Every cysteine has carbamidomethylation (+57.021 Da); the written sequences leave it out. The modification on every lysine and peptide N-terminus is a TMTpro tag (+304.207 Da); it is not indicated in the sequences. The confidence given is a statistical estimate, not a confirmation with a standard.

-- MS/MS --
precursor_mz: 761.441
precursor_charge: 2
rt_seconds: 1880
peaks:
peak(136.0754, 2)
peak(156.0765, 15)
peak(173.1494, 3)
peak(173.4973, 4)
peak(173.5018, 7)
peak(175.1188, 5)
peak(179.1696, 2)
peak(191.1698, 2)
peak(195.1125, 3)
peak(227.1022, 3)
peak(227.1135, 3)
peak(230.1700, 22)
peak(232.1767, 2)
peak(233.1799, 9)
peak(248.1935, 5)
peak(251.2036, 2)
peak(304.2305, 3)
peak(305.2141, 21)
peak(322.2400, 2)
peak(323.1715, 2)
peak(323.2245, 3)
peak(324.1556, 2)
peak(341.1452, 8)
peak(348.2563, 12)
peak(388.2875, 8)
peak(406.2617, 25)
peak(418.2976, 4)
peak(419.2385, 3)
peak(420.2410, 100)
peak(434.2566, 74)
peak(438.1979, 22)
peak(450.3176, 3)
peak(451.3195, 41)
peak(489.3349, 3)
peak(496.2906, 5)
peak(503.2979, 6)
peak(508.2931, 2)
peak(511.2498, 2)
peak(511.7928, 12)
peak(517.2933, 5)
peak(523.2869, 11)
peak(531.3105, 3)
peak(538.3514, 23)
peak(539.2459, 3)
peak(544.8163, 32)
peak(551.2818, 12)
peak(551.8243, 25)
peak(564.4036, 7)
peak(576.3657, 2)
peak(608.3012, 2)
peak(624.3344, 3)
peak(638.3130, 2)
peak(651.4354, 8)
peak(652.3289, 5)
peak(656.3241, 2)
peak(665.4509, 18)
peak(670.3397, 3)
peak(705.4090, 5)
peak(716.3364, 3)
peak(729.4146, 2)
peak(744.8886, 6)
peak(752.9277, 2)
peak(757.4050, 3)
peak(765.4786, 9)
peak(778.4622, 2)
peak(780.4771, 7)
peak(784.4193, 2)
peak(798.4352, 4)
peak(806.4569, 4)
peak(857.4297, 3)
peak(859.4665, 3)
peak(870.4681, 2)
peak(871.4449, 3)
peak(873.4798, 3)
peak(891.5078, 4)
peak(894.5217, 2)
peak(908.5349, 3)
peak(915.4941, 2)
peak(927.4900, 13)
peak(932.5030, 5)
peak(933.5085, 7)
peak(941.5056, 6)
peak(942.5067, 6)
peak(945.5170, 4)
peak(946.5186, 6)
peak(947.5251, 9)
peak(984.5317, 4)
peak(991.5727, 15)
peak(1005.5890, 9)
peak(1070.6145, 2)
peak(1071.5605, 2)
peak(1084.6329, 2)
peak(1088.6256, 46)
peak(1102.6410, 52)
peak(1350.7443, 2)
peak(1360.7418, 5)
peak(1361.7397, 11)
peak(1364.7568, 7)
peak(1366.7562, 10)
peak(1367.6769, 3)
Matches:
1. DPPQDTLK (prob. 0.99)
Modifications: only the fixed ones
Chemical formula: C55[13C]14H114N12[15N]4O21
Share of listed intensity explained: 38%
Backbone bonds with an ion: 7 of 7
Protein: Molybdopterin synthase catalytic subunit (Mocs2, Q6AY59)
Location: 38-45
Organism: Rattus norvegicus
Order not shown by the fragments: none
What each peak is: 451.3195 -> y1, 564.4036 -> y2, 665.4509 -> y3, 780.4771 -> y4, 908.5349 -> y5, 1005.5890 -> y6, 503.2979 -> y6^2, 1102.6410 -> y7, 551.8243 -> y7^2, 420.2410 -> b1, 517.2933 -> b2, 857.4297 -> b5, 1071.5605 -> b7, 891.5078 -> y5-NH3, 1084.6329 -> y7-H2O, 752.9277 -> p-NH3^2, 323.1715 -> int. PPQ, 341.1452 -> int. PQD, 438.1979 -> int. PPQD, 539.2459 -> int. PPQDT, 652.3289 -> int. PPQDTL, 305.2141 -> whole tag

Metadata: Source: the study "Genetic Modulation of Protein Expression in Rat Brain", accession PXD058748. The origin of the sample is Rattus norvegicus. Conditions of this sample: material: whole brain. Cleaved with trypsin. Instrument: Orbitrap Fusion (fragmentation by HCD).